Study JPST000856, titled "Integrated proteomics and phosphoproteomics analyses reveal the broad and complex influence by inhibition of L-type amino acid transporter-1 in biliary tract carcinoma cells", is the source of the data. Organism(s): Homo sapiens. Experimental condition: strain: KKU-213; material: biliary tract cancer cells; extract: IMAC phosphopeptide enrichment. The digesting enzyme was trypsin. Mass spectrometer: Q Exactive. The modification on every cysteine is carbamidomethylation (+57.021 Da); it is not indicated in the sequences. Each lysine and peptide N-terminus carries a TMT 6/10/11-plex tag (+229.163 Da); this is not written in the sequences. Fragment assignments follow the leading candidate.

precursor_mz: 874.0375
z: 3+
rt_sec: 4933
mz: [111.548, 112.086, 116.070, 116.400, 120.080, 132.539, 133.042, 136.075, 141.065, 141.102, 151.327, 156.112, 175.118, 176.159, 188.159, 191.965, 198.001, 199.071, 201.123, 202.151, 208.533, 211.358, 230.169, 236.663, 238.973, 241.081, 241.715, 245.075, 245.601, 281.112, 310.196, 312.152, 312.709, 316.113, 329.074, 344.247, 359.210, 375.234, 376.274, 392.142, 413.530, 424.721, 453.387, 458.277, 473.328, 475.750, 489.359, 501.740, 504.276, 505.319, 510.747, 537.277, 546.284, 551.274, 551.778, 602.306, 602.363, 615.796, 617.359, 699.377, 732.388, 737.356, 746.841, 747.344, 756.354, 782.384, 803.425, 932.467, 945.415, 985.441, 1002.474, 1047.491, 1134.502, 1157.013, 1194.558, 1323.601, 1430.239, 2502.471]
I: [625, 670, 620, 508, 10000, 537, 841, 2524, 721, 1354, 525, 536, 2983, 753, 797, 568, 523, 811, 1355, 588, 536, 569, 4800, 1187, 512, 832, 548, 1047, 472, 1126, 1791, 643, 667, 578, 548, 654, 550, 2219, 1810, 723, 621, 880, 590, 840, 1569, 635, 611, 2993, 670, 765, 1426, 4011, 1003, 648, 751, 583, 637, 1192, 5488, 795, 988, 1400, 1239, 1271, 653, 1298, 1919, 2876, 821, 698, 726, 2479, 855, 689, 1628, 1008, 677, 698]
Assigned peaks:
y1 175.118
y3 375.234
y4 504.276
y5 617.359
y6 732.388
y7 803.425
y8 932.467
y9 1047.491
y10 1194.558
y11 1323.601
internal DEA 316.113
internal EFD 392.142
R-NH3 immonium 112.086
F immonium 120.080
C(cam) immonium 133.042
tag ion 230.169
Match: RNFS[Phospho]CGS[Phospho]VEFDEADLESLR
Probability: 99%
Mods: phosphorylation on S4 and phosphorylation on S7; Elemental formula: C101[13C]4H165N28[15N]O43P2S; Calculated monoisotopic mass: 2619.0917 Da; Precursor error: -0.4 ppm; Explained intensity: 41%; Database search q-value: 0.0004; Organism: Homo sapiens; Neutral mass: 2619.091 Da; Order not fixed by the main ion series: R1-V8, S17-L18